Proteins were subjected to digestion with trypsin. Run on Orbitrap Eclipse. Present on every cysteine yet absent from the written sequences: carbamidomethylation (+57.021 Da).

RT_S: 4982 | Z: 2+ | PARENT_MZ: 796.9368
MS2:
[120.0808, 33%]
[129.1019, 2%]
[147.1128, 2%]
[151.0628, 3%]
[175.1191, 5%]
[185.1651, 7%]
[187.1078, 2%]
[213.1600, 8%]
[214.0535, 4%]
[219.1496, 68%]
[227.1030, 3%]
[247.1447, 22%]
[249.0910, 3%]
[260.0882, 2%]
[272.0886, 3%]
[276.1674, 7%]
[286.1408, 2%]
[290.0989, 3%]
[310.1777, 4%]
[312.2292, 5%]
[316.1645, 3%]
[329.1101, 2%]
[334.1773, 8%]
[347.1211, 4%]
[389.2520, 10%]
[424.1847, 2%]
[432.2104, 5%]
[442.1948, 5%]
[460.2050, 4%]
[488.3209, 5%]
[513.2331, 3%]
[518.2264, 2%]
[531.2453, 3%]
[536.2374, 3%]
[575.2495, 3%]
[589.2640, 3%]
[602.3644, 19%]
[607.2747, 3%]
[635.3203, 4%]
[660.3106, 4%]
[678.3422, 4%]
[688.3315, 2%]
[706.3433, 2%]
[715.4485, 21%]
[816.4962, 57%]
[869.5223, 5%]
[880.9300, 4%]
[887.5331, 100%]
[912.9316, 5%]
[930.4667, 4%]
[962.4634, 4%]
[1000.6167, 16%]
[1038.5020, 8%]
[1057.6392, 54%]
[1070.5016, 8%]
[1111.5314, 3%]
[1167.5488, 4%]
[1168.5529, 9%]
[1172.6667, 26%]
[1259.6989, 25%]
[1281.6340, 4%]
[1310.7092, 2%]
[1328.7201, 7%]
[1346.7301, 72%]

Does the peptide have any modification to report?
Negative.

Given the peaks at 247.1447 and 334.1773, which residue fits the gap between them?
Gap: 87.0326 | Match: serine (S) | Residue mass: 87.0320

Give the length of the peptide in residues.
15 residues long.

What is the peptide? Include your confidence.
FVSSDGLATLNVITR
Match confidence: 0.99

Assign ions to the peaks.
immonium F (120.0808) | y1 (175.1191) | int(VI-CO) (185.1651) | int(VS) (187.1078) | int(VI) (213.1600) | a2 (219.1496) | b2 (247.1447) | int(SDG) (260.0882) | int(SSD-H2O) (272.0886) | y2 (276.1674) | int(DGL) (286.1408) | int(SSD) (290.0989) | b3-H2O (316.1645) | b3 (334.1773) | int(SSDG) (347.1211) | y3 (389.2520) | y4 (488.3209) | b5-H2O (518.2264) | b5 (536.2374) | b6-H2O (575.2495) | y5 (602.3644) | b7-H2O (688.3315) | b7 (706.3433) | y6 (715.4485) | y7 (816.4962) | y8-H2O (869.5223) | y8 (887.5331) | y9 (1000.6167) | y10 (1057.6392) | y11 (1172.6667) | y12 (1259.6989) | y13-H2O (1328.7201) | y13 (1346.7301)

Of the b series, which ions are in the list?
b2, b3, b5 and b7.

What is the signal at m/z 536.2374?
m/z 536.2374: b5, the first 5 residues (FVSSD), charge 1+.

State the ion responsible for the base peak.
For m/z 887.5331, the assignment is y8: the last 8 residues (ATLNVITR), charge 1+.